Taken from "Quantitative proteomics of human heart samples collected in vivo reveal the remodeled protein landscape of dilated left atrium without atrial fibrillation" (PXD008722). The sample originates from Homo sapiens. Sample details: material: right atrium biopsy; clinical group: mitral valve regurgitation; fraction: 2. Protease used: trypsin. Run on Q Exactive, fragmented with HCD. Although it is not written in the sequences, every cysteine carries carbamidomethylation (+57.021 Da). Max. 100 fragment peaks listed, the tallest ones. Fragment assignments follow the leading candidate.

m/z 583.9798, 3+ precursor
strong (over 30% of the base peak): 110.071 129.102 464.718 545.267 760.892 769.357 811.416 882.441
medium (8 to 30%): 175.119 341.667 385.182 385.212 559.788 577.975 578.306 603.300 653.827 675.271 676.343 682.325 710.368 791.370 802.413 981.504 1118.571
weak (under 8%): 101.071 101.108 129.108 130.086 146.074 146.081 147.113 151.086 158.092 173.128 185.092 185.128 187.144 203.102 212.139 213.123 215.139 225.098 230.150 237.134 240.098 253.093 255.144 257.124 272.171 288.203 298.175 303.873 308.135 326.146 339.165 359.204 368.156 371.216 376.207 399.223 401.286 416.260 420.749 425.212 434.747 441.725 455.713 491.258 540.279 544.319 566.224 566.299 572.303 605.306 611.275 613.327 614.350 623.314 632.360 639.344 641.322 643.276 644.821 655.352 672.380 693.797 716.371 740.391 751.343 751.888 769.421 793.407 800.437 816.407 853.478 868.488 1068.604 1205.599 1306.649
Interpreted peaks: y1 +R at 175.119 | y2 +P at 272.171 | y3 +S at 359.204 | y5 +GE at 545.267 | y6 +H at 682.325 | y6(2+) at 341.667 | y7 +S at 769.357 | y7(2+) at 385.182 | y8 +L at 882.441 | y8(2+) at 441.725 | y9 +V at 981.504 | y9(2+) at 491.258 | y10 +H at 1118.571 | y10(2+) at 559.788 | y11 +S at 1205.599 | y11(2+) at 603.300 | y12 +T at 1306.649 | y12(2+) at 653.827 | y13(2+) +L at 710.368 | y14(2+) +T at 760.892 | y15(2+) +T at 811.416 | b2 +KT at 230.150 | b6 at 632.360 | b7 +H at 769.421 | b7(2+) at 385.212 | b8 +V at 868.488 | b8(2+) at 434.747 | b10 +LS at 1068.604 | y1-NH3 at 158.092 | y2-NH3 at 255.144 | y7-H2O at 751.343 | y12-H2O(2+) at 644.821 | y14-H2O(2+) at 751.888 | y15-H2O(2+) at 802.413 | b2-H2O at 212.139 | b2-NH3 at 213.123 | b6-H2O at 614.350 | b7-H2O(2+) at 376.207 | a1 at 101.108 | precursor-H2O(3+) at 577.975 | precursor-NH3(3+) at 578.306 | int(SP) at 185.092 | int(TL-CO) at 187.144 | int(TT) at 203.102 | int(TL) at 215.139 | int(SH) at 225.098 | int(HV) at 237.134 | int(TSH-H2O) at 308.135 | int(TSH) at 326.146 | int(TSHV) at 425.212 | imm H at 110.071
Candidate: KTTLTSHVLSHGESPR
Conf.: 0.99
Theoretical neutral mass: 1748.9169 Da
Explained intensity: 61%
Cleavages seen: 14 of 15
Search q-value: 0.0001
Organism: Homo sapiens
Residues whose order the peaks leave open: G12-E13